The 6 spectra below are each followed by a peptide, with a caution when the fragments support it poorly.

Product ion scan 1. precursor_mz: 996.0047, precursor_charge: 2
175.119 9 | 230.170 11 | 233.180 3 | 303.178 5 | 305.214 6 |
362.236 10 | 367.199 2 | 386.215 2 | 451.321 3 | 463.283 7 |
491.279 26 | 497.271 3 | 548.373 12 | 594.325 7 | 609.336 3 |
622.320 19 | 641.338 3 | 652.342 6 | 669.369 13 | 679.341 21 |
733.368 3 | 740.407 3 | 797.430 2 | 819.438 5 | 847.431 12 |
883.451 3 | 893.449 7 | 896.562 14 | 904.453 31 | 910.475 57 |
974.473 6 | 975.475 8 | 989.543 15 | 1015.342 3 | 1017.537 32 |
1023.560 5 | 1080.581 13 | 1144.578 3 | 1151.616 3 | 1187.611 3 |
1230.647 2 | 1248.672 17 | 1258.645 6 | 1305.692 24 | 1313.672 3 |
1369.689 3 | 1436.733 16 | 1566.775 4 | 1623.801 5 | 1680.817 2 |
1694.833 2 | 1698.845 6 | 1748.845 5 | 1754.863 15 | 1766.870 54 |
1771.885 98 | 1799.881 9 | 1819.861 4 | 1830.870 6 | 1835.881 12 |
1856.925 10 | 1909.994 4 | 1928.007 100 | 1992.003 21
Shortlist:
- [TMTpro]-GEMGPAGIP[Oxidation]GAP[Oxidation]GLM[Oxidation]GAR (0.75)
- anything else (0.25)
Peak assignments:
175.119 9 [y1] | 230.170 11 [n/a] | 233.180 3 [n/a] | 303.178 5 [y3] | 305.214 6 [tag ion] |
362.236 10 [b1] | 367.199 2 [n/a] | 386.215 2 [y4-64] | 451.321 3 [n/a] | 463.283 7 [a2] |
491.279 26 [b2] | 497.271 3 [n/a] | 548.373 12 [n/a] | 594.325 7 [a3] | 609.336 3 [n/a] |
622.320 19 [b3] | 641.338 3 [n/a] | 652.342 6 [n/a] | 669.369 13 [y7-64] | 679.341 21 [b4] |
733.368 3 [y7] | 740.407 3 [y8-64] | 797.430 2 [y9-64] | 819.438 5 [a6] | 847.431 12 [b6] |
883.451 3 [n/a] | 893.449 7 [n/a] | 896.562 14 [n/a] | 904.453 31 [b7] | 910.475 57 [y10-64] |
974.473 6 [y10] | 975.475 8 [n/a] | 989.543 15 [a8] | 1015.342 3 [n/a] | 1017.537 32 [b8] |
1023.560 5 [y11-64] | 1080.581 13 [y12-64] | 1144.578 3 [y12] | 1151.616 3 [y13-64] | 1187.611 3 [b10] |
1230.647 2 [a11] | 1248.672 17 [y14-64] | 1258.645 6 [b11] | 1305.692 24 [y15-64] | 1313.672 3 [n/a] |
1369.689 3 [y15] | 1436.733 16 [y16-64] | 1566.775 4 [n/a] | 1623.801 5 [n/a] | 1680.817 2 [n/a] |
1694.833 2 [n/a] | 1698.845 6 [n/a] | 1748.845 5 [n/a] | 1754.863 15 [n/a] | 1766.870 54 [n/a] |
1771.885 98 [n/a] | 1799.881 9 [n/a] | 1819.861 4 [n/a] | 1830.870 6 [n/a] | 1835.881 12 [n/a] |
1856.925 10 [n/a] | 1909.994 4 [n/a] | 1928.007 100 [n/a] | 1992.003 21 [n/a]

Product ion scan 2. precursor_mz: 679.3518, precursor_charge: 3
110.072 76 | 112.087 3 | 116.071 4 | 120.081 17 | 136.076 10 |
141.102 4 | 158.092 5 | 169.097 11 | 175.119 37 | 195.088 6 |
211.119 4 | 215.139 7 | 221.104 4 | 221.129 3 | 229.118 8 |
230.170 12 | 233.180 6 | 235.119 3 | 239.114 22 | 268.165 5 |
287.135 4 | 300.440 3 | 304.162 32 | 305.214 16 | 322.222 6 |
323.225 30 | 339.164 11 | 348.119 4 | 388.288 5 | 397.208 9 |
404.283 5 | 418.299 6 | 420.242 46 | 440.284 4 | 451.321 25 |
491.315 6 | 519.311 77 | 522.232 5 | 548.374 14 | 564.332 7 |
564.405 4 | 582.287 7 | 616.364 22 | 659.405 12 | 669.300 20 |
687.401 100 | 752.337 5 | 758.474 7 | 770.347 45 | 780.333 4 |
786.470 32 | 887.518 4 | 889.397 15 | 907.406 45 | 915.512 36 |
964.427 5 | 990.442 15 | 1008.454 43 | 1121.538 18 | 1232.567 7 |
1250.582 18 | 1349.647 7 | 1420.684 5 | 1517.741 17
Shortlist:
- [TMTpro]-DVPAVEITHTFW[Dioxidation]ER (0.90)
Peak assignments:
110.072 76 [imm H] | 112.087 3 [imm R-17] | 116.071 4 [n/a] | 120.081 17 [imm F] | 136.076 10 [n/a] |
141.102 4 [int(PA-28)] | 158.092 5 [y1-17] | 169.097 11 [int(PA)] | 175.119 37 [y1] | 195.088 6 [n/a] |
211.119 4 [int(TH-28)] | 215.139 7 [int(IT)] | 221.104 4 [int(TH-18)] | 221.129 3 [n/a] | 229.118 8 [int(VE)] |
230.170 12 [n/a] | 233.180 6 [n/a] | 235.119 3 [n/a] | 239.114 22 [int(TH)] | 268.165 5 [int(VPA)] |
287.135 4 [y2-17] | 300.440 3 [n/a] | 304.162 32 [y2] | 305.214 16 [tag ion] | 322.222 6 [n/a] |
323.225 30 [n/a] | 339.164 11 [n/a] | 348.119 4 [int(W[Dioxidation]E)] | 388.288 5 [n/a] | 397.208 9 [int(PAVE)] |
404.283 5 [n/a] | 418.299 6 [n/a] | 420.242 46 [b1] | 440.284 4 [n/a] | 451.321 25 [n/a] |
491.315 6 [a2] | 519.311 77 [b2] | 522.232 5 [y3] | 548.374 14 [n/a] | 564.332 7 [n/a] |
564.405 4 [n/a] | 582.287 7 [n/a] | 616.364 22 [b3] | 659.405 12 [a4] | 669.300 20 [y4] |
687.401 100 [b4] | 752.337 5 [y5-18] | 758.474 7 [a5] | 770.347 45 [y5] | 780.333 4 [n/a] |
786.470 32 [b5] | 887.518 4 [a6] | 889.397 15 [y6-18] | 907.406 45 [y6] | 915.512 36 [b6] |
964.427 5 [n/a] | 990.442 15 [y7-18] | 1008.454 43 [y7] | 1121.538 18 [y8] | 1232.567 7 [y9-18] |
1250.582 18 [y9] | 1349.647 7 [y10] | 1420.684 5 [y11] | 1517.741 17 [y12]

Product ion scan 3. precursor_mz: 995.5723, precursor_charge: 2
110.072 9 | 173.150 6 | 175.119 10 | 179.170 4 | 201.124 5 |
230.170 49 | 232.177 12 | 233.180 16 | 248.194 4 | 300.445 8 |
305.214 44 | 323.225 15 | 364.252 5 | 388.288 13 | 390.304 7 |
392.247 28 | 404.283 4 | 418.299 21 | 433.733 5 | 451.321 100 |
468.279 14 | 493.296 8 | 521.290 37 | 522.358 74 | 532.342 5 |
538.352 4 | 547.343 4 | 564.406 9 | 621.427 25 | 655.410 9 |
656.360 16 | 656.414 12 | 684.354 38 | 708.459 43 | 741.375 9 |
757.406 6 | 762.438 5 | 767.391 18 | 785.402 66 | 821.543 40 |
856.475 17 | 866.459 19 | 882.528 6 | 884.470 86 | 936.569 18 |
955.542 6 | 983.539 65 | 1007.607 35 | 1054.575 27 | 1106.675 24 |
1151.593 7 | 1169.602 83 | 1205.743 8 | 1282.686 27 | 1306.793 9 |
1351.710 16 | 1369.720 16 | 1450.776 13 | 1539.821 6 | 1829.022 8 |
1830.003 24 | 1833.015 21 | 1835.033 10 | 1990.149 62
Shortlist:
- [TMTpro]-SEYTVVADISVAK[TMTpro] (0.99)
Peak assignments:
110.072 9 [n/a] | 173.150 6 [n/a] | 175.119 10 [n/a] | 179.170 4 [n/a] | 201.124 5 [int(TV)] |
230.170 49 [n/a] | 232.177 12 [n/a] | 233.180 16 [n/a] | 248.194 4 [n/a] | 300.445 8 [n/a] |
305.214 44 [tag ion] | 323.225 15 [n/a] | 364.252 5 [a1] | 388.288 13 [n/a] | 390.304 7 [n/a] |
392.247 28 [b1] | 404.283 4 [n/a] | 418.299 21 [n/a] | 433.733 5 [n/a] | 451.321 100 [y1] |
468.279 14 [n/a] | 493.296 8 [a2] | 521.290 37 [b2] | 522.358 74 [y2] | 532.342 5 [n/a] |
538.352 4 [n/a] | 547.343 4 [n/a] | 564.406 9 [n/a] | 621.427 25 [y3] | 655.410 9 [n/a] |
656.360 16 [a3] | 656.414 12 [n/a] | 684.354 38 [b3] | 708.459 43 [y4] | 741.375 9 [n/a] |
757.406 6 [a4] | 762.438 5 [n/a] | 767.391 18 [b4-18] | 785.402 66 [b4] | 821.543 40 [y5] |
856.475 17 [a5] | 866.459 19 [b5-18] | 882.528 6 [n/a] | 884.470 86 [b5] | 936.569 18 [y6] |
955.542 6 [a6] | 983.539 65 [b6] | 1007.607 35 [y7] | 1054.575 27 [b7] | 1106.675 24 [y8] |
1151.593 7 [b8-18] | 1169.602 83 [b8] | 1205.743 8 [y9] | 1282.686 27 [b9] | 1306.793 9 [y10] |
1351.710 16 [b10-18] | 1369.720 16 [b10] | 1450.776 13 [b11-18] | 1539.821 6 [b12] | 1829.022 8 [n/a] |
1830.003 24 [n/a] | 1833.015 21 [n/a] | 1835.033 10 [n/a] | 1990.149 62 [prec]

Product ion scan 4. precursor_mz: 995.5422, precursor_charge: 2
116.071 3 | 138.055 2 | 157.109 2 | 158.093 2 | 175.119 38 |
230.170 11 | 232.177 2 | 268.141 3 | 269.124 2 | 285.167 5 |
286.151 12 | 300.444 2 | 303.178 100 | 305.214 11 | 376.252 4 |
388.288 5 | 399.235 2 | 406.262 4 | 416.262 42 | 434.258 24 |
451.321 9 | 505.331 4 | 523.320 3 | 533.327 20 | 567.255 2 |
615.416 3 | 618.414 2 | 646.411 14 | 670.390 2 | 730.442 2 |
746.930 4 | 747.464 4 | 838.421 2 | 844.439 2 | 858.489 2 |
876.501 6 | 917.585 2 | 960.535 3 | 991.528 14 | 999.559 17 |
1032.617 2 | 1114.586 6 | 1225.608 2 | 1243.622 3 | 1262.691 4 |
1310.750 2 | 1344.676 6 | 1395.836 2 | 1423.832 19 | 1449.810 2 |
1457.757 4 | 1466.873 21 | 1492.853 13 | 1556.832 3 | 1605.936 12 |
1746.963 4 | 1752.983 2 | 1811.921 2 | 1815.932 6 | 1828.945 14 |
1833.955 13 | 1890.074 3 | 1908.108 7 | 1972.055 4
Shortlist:
- [+304.2071]-EVLTEDK[+304.2071]C[+47.9847]LQR (0.40)
- anything else (0.60)
Peak assignments:
116.071 3 [n/a] | 138.055 2 [n/a] | 157.109 2 [y1-18] | 158.093 2 [y1-17] | 175.119 38 [y1] |
230.170 11 [n/a] | 232.177 2 [n/a] | 268.141 3 [n/a] | 269.124 2 [n/a] | 285.167 5 [y2-18] |
286.151 12 [y2-17] | 300.444 2 [n/a] | 303.178 100 [y2] | 305.214 11 [tag ion] | 376.252 4 [n/a] |
388.288 5 [n/a] | 399.235 2 [y3-17] | 406.262 4 [a1] | 416.262 42 [y3] | 434.258 24 [b1] |
451.321 9 [n/a] | 505.331 4 [a2] | 523.320 3 [n/a] | 533.327 20 [b2] | 567.255 2 [y4] |
615.416 3 [n/a] | 618.414 2 [a3] | 646.411 14 [b3] | 670.390 2 [n/a] | 730.442 2 [n/a] |
746.930 4 [n/a] | 747.464 4 [b4] | 838.421 2 [n/a] | 844.439 2 [n/a] | 858.489 2 [b5-18] |
876.501 6 [b5] | 917.585 2 [n/a] | 960.535 3 [n/a] | 991.528 14 [b6] | 999.559 17 [y5] |
1032.617 2 [n/a] | 1114.586 6 [y6] | 1225.608 2 [y7-18] | 1243.622 3 [y7] | 1262.691 4 [n/a] |
1310.750 2 [n/a] | 1344.676 6 [y8] | 1395.836 2 [a7] | 1423.832 19 [b7] | 1449.810 2 [n/a] |
1457.757 4 [y9] | 1466.873 21 [n/a] | 1492.853 13 [n/a] | 1556.832 3 [y10] | 1605.936 12 [n/a] |
1746.963 4 [n/a] | 1752.983 2 [n/a] | 1811.921 2 [n/a] | 1815.932 6 [n/a] | 1828.945 14 [n/a] |
1833.955 13 [n/a] | 1890.074 3 [n/a] | 1908.108 7 [n/a] | 1972.055 4 [n/a]

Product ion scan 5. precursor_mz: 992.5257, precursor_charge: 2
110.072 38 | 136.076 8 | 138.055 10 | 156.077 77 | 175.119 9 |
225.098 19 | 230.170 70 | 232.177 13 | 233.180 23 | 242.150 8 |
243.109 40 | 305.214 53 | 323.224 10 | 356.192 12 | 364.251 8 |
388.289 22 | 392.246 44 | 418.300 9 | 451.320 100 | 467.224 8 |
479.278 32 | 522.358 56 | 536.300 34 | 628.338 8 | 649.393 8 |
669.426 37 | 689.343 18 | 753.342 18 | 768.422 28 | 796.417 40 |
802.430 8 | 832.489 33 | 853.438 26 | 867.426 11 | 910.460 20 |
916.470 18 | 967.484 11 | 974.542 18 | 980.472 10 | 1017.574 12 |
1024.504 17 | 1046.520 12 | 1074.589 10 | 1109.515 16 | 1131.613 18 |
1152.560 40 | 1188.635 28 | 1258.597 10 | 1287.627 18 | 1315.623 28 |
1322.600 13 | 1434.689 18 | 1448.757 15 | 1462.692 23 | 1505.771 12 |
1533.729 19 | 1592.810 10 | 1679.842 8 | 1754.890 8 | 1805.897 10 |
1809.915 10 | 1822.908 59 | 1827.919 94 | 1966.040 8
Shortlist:
- [TMTpro]-SSGPYGGGGQYFAK[TMTpro] (0.99)
Peak assignments:
110.072 38 [n/a] | 136.076 8 [imm Y] | 138.055 10 [n/a] | 156.077 77 [n/a] | 175.119 9 [n/a] |
225.098 19 [n/a] | 230.170 70 [n/a] | 232.177 13 [n/a] | 233.180 23 [n/a] | 242.150 8 [n/a] |
243.109 40 [int(GGQ)] | 305.214 53 [tag ion] | 323.224 10 [n/a] | 356.192 12 [n/a] | 364.251 8 [a1] |
388.289 22 [n/a] | 392.246 44 [b1] | 418.300 9 [n/a] | 451.320 100 [y1] | 467.224 8 [n/a] |
479.278 32 [b2] | 522.358 56 [y2] | 536.300 34 [b3] | 628.338 8 [n/a] | 649.393 8 [n/a] |
669.426 37 [y3] | 689.343 18 [n/a] | 753.342 18 [n/a] | 768.422 28 [a5] | 796.417 40 [b5] |
802.430 8 [n/a] | 832.489 33 [y4] | 853.438 26 [b6] | 867.426 11 [n/a] | 910.460 20 [b7] |
916.470 18 [n/a] | 967.484 11 [b8] | 974.542 18 [n/a] | 980.472 10 [n/a] | 1017.574 12 [y6] |
1024.504 17 [b9] | 1046.520 12 [n/a] | 1074.589 10 [y7] | 1109.515 16 [n/a] | 1131.613 18 [y8] |
1152.560 40 [b10] | 1188.635 28 [y9] | 1258.597 10 [n/a] | 1287.627 18 [a11] | 1315.623 28 [b11] |
1322.600 13 [n/a] | 1434.689 18 [n/a] | 1448.757 15 [y11] | 1462.692 23 [b12] | 1505.771 12 [y12] |
1533.729 19 [b13] | 1592.810 10 [y13] | 1679.842 8 [n/a] | 1754.890 8 [n/a] | 1805.897 10 [n/a] |
1809.915 10 [n/a] | 1822.908 59 [n/a] | 1827.919 94 [n/a] | 1966.040 8 [n/a]

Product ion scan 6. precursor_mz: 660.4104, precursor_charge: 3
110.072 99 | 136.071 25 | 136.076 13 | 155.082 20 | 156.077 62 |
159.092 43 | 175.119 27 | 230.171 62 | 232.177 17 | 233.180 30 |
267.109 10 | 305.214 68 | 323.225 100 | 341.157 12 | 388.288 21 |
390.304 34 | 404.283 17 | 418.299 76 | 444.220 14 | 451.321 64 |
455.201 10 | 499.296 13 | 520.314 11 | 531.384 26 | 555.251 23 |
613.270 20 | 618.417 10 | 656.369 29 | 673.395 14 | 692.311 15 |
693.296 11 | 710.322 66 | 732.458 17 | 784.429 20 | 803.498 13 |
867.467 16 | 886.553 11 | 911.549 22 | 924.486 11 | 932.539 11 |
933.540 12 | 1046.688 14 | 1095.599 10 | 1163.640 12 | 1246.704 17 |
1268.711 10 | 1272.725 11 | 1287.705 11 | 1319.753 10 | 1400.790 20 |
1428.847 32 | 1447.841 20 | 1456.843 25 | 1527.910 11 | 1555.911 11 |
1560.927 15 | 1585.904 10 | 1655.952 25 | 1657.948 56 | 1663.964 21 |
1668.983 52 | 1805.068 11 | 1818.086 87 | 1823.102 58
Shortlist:
- [TMTpro]-IISNAEYK[TMTpro]K[TMTpro] as its M+1 isotope (0.99)
Peak assignments:
110.072 99 [n/a] | 136.071 25 [n/a] | 136.076 13 [imm Y] | 155.082 20 [n/a] | 156.077 62 [n/a] |
159.092 43 [n/a] | 175.119 27 [n/a] | 230.171 62 [n/a] | 232.177 17 [n/a] | 233.180 30 [n/a] |
267.109 10 [n/a] | 305.214 68 [tag ion] | 323.225 100 [n/a] | 341.157 12 [n/a] | 388.288 21 [n/a] |
390.304 34 [a1] | 404.283 17 [n/a] | 418.299 76 [b1] | 444.220 14 [n/a] | 451.321 64 [y1] |
455.201 10 [n/a] | 499.296 13 [n/a] | 520.314 11 [n/a] | 531.384 26 [b2] | 555.251 23 [n/a] |
613.270 20 [n/a] | 618.417 10 [b3] | 656.369 29 [n/a] | 673.395 14 [n/a] | 692.311 15 [n/a] |
693.296 11 [n/a] | 710.322 66 [n/a] | 732.458 17 [b4] | 784.429 20 [n/a] | 803.498 13 [b5] |
867.467 16 [n/a] | 886.553 11 [n/a] | 911.549 22 [n/a] | 924.486 11 [n/a] | 932.539 11 [b6] |
933.540 12 [b6 isotope] | 1046.688 14 [y3] | 1095.599 10 [b7] | 1163.640 12 [n/a] | 1246.704 17 [n/a] |
1268.711 10 [n/a] | 1272.725 11 [n/a] | 1287.705 11 [n/a] | 1319.753 10 [n/a] | 1400.790 20 [n/a] |
1428.847 32 [n/a] | 1447.841 20 [y7] | 1456.843 25 [n/a] | 1527.910 11 [b8] | 1555.911 11 [n/a] |
1560.927 15 [y8] | 1585.904 10 [n/a] | 1655.952 25 [n/a] | 1657.948 56 [n/a] | 1663.964 21 [n/a] |
1668.983 52 [n/a] | 1805.068 11 [n/a] | 1818.086 87 [n/a] | 1823.102 58 [n/a]

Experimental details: The origin of the sample is Homo sapiens. Heart tissue reduced/alkylated (TCEP, chloroacetamide), SP3 Lys-C/trypsin digestion, TiO2 then Fe-NTA phosphopeptide enrichment, TMTpro labelling, high-pH reversed-phase fractionation into 12 fractions, nanoLC C18 on Q Exactive HF-X, DDA top15 HCD. The proteins were cleaved with trypsin. Source instrument: Q Exactive HF-X. Where isotope peaks gave a fragment's charge, it was converted to its singly charged m/z.